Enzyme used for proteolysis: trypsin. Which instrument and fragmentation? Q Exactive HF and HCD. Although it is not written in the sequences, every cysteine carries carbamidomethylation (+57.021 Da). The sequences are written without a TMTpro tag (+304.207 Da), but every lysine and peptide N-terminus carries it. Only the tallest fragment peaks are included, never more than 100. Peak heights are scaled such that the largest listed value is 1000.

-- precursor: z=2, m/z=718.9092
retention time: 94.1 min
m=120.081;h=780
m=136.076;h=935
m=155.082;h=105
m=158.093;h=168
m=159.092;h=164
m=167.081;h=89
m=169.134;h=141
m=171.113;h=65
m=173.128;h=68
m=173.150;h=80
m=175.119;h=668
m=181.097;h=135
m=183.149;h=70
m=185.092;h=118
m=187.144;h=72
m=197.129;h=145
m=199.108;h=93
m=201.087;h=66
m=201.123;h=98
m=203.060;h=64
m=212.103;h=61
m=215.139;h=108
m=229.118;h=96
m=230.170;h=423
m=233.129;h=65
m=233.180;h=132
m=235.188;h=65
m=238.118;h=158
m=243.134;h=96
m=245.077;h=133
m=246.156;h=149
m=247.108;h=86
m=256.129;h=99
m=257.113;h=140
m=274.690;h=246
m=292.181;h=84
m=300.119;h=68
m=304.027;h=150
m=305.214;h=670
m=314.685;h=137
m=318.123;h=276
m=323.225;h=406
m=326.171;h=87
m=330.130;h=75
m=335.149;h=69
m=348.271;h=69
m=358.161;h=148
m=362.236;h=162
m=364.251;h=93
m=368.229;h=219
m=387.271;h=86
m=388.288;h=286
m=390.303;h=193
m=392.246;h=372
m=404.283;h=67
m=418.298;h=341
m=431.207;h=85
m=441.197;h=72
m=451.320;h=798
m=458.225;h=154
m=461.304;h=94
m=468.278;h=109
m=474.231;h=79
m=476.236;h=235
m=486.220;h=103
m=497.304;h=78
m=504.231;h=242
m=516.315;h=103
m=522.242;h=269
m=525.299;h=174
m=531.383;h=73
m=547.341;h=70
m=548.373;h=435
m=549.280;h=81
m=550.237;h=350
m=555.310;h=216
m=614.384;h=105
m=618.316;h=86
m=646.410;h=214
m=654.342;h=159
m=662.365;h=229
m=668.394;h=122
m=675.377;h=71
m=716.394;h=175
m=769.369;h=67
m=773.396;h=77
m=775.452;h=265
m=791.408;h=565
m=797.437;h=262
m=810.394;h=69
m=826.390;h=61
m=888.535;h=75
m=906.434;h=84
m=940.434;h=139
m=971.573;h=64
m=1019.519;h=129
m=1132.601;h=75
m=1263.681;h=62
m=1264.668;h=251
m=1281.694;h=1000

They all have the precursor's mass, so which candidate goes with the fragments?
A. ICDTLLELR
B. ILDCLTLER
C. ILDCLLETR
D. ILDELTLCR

D
The counts of b and y ions that match are 3 for A, 7 for B, 7 for C and 12 for D.

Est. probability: 0.99
Fragment ions:
- y1, 175.119
- y2, 335.149
- y4, 549.280
- y5, 662.365
- y6, 791.408
- y7, 906.434
- y8, 1019.519
- b1, 418.298
- b2, 531.383
- b3, 646.410
- b4, 775.452
- b5, 888.535
- y1-NH3, 158.093
- y2-NH3, 318.123
- y3-NH3, 431.207
- y6-H2O, 773.396
- b6-H2O, 971.573
- a1, 390.303
- intact tag, 305.214